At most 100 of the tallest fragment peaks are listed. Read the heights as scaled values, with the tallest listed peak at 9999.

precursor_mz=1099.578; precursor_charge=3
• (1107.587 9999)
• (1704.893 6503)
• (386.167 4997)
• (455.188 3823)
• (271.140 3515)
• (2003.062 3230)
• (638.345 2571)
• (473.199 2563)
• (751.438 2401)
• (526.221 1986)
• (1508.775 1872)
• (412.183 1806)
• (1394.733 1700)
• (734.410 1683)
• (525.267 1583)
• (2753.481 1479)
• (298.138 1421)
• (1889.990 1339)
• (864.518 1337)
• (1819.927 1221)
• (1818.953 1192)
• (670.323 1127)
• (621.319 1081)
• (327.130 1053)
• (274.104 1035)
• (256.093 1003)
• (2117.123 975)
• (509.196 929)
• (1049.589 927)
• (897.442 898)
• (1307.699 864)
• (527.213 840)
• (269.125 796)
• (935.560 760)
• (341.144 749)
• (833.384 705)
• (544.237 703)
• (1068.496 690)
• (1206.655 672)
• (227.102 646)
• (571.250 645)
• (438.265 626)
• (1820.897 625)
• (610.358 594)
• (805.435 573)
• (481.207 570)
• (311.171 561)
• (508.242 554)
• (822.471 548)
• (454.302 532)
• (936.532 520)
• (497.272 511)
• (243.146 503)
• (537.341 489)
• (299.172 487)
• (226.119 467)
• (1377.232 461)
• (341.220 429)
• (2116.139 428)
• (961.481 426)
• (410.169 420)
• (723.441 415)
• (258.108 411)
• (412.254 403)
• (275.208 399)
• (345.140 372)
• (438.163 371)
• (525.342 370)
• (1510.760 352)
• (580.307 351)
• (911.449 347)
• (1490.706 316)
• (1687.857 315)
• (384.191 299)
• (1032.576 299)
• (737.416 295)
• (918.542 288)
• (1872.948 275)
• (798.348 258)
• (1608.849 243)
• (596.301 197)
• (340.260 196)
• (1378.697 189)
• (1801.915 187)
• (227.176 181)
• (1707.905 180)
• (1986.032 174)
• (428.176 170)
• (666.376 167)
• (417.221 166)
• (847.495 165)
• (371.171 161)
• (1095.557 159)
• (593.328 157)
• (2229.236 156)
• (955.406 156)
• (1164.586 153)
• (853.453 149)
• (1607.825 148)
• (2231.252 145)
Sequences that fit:
1. (cam)-AAADSAPEANLLIIANPVNSTVPIC(cam)AEVYKK | favoured, 75%
Annotation: 275.208 = y2 +KK, 438.265 = y3 +Y, 537.341 = y4 +V, 666.376 = y5 +E, 737.416 = y6 +A, 897.442 = y7 +C(cam), 1107.587 = y9 +PI, 1206.655 = y10 +V, 1307.699 = y11 +T, 1394.733 = y12 +S, 1508.775 = y13 +N, 1607.825 = y14 +V, 1704.893 = y15 +P, 1818.953 = y16 +N, 1889.990 = y17 +A, 2003.062 = y18 +I, 2116.139 = y19 +I, 2229.236 = y20 +L, 2753.481 = y25, 1377.232 = y25^2, 271.140 = b3 +(cam)-AAA, 386.167 = b4 +D, 473.199 = b5 +S, 544.237 = b6 +A, 955.406 = b10, 1068.496 = b11 +L, 1687.857 = y15-NH3, 1801.915 = y16-NH3, 1872.948 = y17-NH3, 1986.032 = y18-NH3, 1049.589 = y19-H2O^2, 455.188 = b5-H2O, 526.221 = b6-H2O, 243.146 = a3, 227.102 = internal-PE, 227.176 = internal-LL, 256.093 = internal-ADS-H2O, 258.108 = internal-AAD, 274.104 = internal-ADS, 298.138 = internal-APE, 299.172 = internal-ANL, 311.171 = internal-NPV, 340.260 = internal-LLI, 341.220 = internal-NLL, 345.140 = internal-AADS, 412.183 = internal-PEAN, 412.254 = internal-ANLL, 454.302 = internal-NLLI, 525.267 = internal-PEANL, 571.250 = internal-PIC(cam)AE, 670.323 = internal-PIC(cam)AEV

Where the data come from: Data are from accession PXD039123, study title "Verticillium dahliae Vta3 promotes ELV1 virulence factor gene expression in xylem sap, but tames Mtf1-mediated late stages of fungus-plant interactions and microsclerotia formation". organism=Verticillium dahliae JR2. Conditions of this sample: strain: JR2; material: mycelium; medium: potato dextrose medium; time: 5 days growth; extract: GFP-Trap pull-down eluate. Protease: trypsin. Measurements were performed with Q Exactive HF as the instrument. Fragments with a clear isotope pattern were recalculated as singly charged ions.